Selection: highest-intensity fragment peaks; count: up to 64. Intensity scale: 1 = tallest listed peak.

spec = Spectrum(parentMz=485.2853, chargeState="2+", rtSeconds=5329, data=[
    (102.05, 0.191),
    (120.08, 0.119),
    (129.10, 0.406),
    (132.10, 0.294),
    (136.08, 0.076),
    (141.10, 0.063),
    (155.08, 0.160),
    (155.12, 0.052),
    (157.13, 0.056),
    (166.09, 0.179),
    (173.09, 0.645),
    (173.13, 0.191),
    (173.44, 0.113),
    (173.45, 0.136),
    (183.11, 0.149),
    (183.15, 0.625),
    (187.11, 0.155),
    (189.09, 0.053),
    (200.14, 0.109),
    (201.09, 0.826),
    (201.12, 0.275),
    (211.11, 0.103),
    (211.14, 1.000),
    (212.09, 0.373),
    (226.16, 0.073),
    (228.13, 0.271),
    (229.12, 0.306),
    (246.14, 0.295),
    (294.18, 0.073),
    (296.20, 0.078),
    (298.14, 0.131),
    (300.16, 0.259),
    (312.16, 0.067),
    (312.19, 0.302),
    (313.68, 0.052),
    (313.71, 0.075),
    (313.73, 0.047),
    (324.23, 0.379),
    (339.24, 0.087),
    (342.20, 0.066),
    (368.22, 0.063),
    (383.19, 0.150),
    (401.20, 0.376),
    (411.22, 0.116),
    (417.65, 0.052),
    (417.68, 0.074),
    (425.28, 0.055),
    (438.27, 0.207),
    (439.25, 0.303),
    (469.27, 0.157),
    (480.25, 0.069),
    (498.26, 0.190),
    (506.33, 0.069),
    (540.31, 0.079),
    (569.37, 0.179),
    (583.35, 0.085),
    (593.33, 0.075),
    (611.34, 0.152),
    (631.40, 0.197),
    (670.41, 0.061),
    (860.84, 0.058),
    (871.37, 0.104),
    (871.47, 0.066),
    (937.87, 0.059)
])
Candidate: AEVTPLLNL
Reliability: 0.99
Also possible: none
Formula: C44H76N10O14; Error: +1.9 ppm; From protein: Survival of motor neuron-related-splicing factor 30 (SMNDC1, O75940); Observed mass: 968.556 Da
What each peak is: b2 (201.09); a2 (173.09); PLL internal (324.23); b4 (401.20); y2-NH3 (229.12); TPL internal (312.19); y2 (246.14); y1 (132.10); y2-H2O (228.13); b3 (300.16); PLLN internal (438.27); b5 (498.26); y5 (569.37); b6 (611.34); b4-H2O (383.19); a6 (583.35); b6-H2O (593.33); TPL-H2O internal (294.18); b5-H2O (480.25); y3-NH3 (342.20); y6 (670.41); TPLL internal (425.28)

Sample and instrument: Sample origin: Homo sapiens. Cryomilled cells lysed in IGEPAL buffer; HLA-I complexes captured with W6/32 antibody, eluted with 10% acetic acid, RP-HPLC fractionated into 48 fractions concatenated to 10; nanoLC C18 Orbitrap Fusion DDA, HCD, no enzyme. Sample preparation did not include digestion with a protease. Instrument: Orbitrap Fusion.